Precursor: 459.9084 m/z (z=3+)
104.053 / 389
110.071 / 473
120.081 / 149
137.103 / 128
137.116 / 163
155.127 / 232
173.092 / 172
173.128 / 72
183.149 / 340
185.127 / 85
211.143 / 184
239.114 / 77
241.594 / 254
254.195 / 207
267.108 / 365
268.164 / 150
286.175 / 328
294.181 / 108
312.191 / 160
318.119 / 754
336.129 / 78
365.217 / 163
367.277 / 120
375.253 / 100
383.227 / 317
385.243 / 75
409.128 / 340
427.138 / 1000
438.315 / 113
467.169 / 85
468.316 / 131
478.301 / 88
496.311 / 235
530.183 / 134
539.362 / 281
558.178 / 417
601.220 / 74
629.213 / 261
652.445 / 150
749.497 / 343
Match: HEC[+57.0215]MAPLTALVK[+8.0142] 0.99
PTMs: carbamidomethylation on C3 and a heavy SILAC label on K12 | Calculated mass: 1376.7036 Da | Precursor mass error: -0.1 ppm | Bonds covered: 10 of 11 | Residues the ladder does not order: H1-E2
Ions assigned: 155.13 y(1), 254.20 y(2), 367.28 y(3), 438.32 y(4), 539.36 y(5), 652.45 y(6), 749.50 y(7), 375.25 y(7) 2+, 267.11 b(2), 427.14 b(3), 558.18 b(4), 629.21 b(5), 137.12 y(1)-H2O, 409.13 b(3)-H2O, 239.11 a(2), 530.18 a(4), 601.22 a(5), 173.09 int TA, 183.15 int PL-CO, 185.13 int AL, 211.14 int PL, 268.16 int LTA-H2O, 286.18 int LTA, 294.18 int PLT-H2O, 312.19 int PLT, 383.23 int APLT, 385.24 int TALV, 496.31 int PLTAL, 104.05 imm(M), 110.07 imm(H)

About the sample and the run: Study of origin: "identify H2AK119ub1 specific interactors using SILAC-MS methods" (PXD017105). The sample analysed here came from Homo sapiens. Sample details: strain: HEK293T; material: nuclear extract pull-down; extract: mononucleosome pull-down, in-gel digest; bait: H2AK119ub1 mononucleosome and unmodified H2A mononucleosome mixed. Protease used: trypsin. Run on Q Exactive, fragmented with HCD.